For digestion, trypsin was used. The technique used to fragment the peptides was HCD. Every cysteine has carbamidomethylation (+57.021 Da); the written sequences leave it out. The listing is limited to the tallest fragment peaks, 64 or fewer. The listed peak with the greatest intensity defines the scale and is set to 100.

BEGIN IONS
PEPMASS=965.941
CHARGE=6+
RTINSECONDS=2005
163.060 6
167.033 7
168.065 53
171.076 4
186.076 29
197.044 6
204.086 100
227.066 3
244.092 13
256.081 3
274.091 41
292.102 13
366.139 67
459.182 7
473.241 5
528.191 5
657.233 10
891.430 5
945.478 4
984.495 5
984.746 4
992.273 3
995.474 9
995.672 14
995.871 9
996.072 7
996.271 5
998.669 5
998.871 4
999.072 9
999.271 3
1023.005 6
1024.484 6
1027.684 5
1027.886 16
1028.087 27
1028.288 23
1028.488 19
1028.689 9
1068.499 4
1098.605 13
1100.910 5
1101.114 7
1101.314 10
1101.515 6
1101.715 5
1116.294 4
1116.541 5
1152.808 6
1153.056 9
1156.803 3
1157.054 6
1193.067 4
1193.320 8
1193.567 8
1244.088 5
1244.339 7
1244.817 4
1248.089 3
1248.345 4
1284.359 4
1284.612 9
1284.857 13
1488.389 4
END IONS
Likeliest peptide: none found